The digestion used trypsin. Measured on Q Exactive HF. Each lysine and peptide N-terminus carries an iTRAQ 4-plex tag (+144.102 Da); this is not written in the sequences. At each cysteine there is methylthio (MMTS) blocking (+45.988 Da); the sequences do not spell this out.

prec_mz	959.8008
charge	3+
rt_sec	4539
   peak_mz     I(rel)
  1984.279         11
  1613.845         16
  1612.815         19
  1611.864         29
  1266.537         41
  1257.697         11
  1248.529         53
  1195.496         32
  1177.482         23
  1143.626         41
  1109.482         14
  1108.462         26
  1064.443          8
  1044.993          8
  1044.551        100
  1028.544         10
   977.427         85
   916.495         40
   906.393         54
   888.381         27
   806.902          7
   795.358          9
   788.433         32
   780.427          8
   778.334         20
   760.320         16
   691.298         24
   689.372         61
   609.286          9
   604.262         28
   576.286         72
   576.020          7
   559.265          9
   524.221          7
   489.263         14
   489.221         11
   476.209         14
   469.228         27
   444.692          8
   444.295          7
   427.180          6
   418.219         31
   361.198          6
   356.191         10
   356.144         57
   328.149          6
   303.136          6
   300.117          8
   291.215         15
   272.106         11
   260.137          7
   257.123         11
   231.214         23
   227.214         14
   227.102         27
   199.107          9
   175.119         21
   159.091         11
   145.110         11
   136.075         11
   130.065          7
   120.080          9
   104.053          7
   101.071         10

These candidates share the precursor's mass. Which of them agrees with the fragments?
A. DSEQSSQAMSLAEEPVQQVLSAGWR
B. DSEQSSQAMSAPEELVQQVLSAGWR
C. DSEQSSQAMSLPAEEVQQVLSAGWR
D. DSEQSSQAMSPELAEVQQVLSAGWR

B. Matched fragment ions of the b and y series: 19 for A, 21 for B, 19 for C and 19 for D.

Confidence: 0.99
What each peak is:
Imm-Q 101.07
Imm-M 104.05
whole tag 145.11
Imm-W 159.09
y1 175.12
int. PE-CO 199.11
int. PE 227.10
int. QQ 257.12
b1 260.14
int. PEE 356.14
int. VQQ 356.19
y2 361.20
y3 418.22
int. APEE 427.18
int. PEEL 469.23
b3 476.21
y4 489.26
y5-NH3 559.27
y5 576.29
b4 604.26
y6 689.37
b5 691.30
b6-H2O 760.32
b6 778.33
y7 788.43
b7-H2O 888.38
b7 906.39
y8 916.50
b8 977.43
y9 1044.55
b9 1108.46
y10 1143.63
b10-H2O 1177.48
b10 1195.50
b11-H2O 1248.53
b11 1266.54
y14 1611.86